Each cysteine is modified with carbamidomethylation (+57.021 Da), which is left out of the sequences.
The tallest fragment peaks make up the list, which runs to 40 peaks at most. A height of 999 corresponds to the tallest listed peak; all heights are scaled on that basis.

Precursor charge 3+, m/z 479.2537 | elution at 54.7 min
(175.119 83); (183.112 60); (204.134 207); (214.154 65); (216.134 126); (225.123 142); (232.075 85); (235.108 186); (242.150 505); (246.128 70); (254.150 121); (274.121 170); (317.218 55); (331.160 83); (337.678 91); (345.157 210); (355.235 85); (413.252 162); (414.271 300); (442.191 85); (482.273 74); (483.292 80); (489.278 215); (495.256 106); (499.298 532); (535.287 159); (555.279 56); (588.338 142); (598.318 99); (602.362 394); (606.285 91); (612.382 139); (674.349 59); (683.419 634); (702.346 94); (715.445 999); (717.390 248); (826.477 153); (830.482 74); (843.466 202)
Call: SKDFQLFSS(-18.01)PLGK, probability 70%; SKDFQLFS(-18.01)SPLGK, probability 10%
Labelled peaks under the best match:
| m/z | ion |
|---|---|
| 242.150 | y5++ |
| 414.271 | y4 |
| 717.390 | y7 |
| 204.134 | y2 |
| 216.134 | b2 |
| 702.346 | b6-NH3 |
| 606.285 | b5 |
| 331.160 | b3 |
| 483.292 | y5 |
| 830.482 | y8 |
| 317.218 | y3 |

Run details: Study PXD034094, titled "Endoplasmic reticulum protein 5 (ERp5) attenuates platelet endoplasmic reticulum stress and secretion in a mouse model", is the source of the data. Sample from Mus musculus. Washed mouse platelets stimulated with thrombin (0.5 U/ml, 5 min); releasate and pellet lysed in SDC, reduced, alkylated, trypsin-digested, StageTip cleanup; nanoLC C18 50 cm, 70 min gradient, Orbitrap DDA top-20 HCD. Experimental condition: genotype: wild type; material: platelet releasate; treatment: thrombin 0.5 U/ml; time: 5 min; sex: male. Enzymatic digestion was performed using trypsin. Fragmentation: HCD; instrument: Q Exactive HF.